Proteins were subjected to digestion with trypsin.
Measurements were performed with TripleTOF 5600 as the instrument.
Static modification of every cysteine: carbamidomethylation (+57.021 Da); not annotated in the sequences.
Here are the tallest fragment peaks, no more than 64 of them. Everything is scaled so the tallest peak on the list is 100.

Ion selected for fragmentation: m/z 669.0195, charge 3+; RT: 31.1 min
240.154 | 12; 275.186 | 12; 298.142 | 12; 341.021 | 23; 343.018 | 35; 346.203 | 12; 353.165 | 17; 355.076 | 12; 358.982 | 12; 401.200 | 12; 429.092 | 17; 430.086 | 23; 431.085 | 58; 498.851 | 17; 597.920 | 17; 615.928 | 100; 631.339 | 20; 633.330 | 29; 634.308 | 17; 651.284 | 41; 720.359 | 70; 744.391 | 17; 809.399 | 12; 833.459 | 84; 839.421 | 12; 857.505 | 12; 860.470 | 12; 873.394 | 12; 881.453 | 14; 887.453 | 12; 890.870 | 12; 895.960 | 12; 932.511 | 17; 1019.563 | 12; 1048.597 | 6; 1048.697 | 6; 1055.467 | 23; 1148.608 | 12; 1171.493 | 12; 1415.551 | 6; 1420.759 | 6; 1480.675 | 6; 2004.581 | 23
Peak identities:
y7	833.459
y6	720.359
y5	633.330
y11^2	631.339
b7	744.391
y8	932.511
y3	346.203
internal-ELSA	401.200
y16-NH3^2	887.453
y16^2	895.960
y9	1019.563
y10	1148.608
Peptide candidates:
* LTEELSAIESVLSTWAQK - 99%
PTMs: none
Elemental formula: C89H145N21O31
Calculated monoisotopic mass: 2004.0415 Da
Share of listed intensity explained: 34%
Measured neutral mass: 2004.037 Da